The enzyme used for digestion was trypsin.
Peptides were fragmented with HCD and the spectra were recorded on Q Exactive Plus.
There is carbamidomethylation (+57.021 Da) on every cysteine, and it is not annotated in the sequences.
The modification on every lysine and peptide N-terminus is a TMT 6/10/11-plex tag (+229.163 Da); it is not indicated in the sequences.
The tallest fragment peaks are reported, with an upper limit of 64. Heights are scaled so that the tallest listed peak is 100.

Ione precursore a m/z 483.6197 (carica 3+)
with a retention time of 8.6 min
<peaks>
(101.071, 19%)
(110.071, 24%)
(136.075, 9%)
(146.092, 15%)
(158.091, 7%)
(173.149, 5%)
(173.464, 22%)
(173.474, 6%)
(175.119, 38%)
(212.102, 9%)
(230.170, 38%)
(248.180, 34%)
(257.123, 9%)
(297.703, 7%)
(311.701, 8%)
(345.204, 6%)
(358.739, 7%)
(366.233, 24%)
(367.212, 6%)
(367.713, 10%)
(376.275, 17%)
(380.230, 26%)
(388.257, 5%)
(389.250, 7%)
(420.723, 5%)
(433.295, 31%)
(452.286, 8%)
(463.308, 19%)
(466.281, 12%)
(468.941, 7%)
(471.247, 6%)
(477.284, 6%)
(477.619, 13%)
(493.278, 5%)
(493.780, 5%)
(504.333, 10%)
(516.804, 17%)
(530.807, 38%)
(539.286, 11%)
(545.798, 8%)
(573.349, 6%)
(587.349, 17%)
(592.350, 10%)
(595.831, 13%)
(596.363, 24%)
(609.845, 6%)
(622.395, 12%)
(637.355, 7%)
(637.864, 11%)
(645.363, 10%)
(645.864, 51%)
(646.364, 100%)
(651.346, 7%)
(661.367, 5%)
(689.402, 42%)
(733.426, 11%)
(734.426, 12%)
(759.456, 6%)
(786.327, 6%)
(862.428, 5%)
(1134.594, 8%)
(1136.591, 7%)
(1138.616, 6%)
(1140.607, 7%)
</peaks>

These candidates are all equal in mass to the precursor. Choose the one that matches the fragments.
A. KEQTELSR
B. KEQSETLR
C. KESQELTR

It's C: KESQELTR.

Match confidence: very high, 99%
Ion assignments: 101.071 is immonium Q, 158.091 is y1-NH3+, 175.119 is y1+, 230.170 is cleaved tag, 358.739 is b2++, 389.250 is y3+, 466.281 is b4++, 477.619 is p-H2O+++, 530.807 is b5++, 587.349 is b6++, 637.864 is b7++, 646.364 is y5+, 862.428 is y7+